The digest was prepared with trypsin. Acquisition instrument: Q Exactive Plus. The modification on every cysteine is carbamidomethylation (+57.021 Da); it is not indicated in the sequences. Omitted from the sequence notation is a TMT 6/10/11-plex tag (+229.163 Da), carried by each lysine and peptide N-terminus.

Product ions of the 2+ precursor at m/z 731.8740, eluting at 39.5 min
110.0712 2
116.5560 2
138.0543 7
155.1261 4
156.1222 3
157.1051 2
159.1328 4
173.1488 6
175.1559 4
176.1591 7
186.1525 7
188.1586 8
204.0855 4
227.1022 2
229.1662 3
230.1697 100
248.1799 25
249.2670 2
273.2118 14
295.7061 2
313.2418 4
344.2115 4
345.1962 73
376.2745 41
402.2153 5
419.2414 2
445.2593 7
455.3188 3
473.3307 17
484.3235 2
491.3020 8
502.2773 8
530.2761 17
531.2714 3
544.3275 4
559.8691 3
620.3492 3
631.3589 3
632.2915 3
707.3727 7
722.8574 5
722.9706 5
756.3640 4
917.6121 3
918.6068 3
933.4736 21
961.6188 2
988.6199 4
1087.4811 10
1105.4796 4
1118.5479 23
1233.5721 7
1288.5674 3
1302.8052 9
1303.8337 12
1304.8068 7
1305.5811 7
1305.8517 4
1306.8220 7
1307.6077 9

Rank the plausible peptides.
N(+0.98)GQPESEDK, probability 99%

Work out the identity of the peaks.
230.1697 -> cleaved tag, 345.1962 -> b1, 376.2745 -> y1, 402.2153 -> b2, 491.3020 -> y2, 502.2773 -> a3, 530.2761 -> b3, 531.2714 -> y7^2, 620.3492 -> y3, 707.3727 -> y4, 722.8574 -> parent-18^2, 756.3640 -> b5, 933.4736 -> y6, 1087.4811 -> b8, 1118.5479 -> y8

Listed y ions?
y1, y2, y3, y4, y6, y7 and y8.

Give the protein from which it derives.
Ig-like domain-containing protein (A0A3Q1M3L6), residues 290 to 298; it is shared, with other genes numbering 2.

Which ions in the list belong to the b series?
b1, b2, b3, b5 and b8.